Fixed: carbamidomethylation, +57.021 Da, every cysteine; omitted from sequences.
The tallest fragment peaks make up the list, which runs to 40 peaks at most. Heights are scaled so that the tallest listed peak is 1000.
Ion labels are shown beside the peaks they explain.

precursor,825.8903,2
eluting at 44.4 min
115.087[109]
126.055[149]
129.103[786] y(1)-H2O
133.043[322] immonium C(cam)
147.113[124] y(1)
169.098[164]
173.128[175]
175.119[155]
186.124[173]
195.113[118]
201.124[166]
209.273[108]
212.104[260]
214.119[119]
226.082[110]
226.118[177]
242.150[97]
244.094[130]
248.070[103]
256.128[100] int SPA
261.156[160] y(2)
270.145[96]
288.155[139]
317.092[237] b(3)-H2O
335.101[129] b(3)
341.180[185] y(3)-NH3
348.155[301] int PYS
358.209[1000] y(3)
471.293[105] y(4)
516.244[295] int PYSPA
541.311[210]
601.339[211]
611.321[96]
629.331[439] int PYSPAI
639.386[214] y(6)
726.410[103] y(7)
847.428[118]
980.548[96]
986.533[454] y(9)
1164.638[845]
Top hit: SSCSSGVPYSPAIPNK - high
Modified residues: only the fixed ones
Chemical formula: C70H111N19O25S
Explained intensity: 55%
Bonds covered: 8 of 15
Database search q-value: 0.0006
Source protein: Exocyst complex component 7 (EXOC7, A0ABI7XY91)
Protein positions: 281-296

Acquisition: Sample origin: Felis catus. Experimental condition: material: brain tissue; health: healthy. Digestion of the proteins employed trypsin. Recorded with HCD fragmentation (instrument: Q Exactive HF).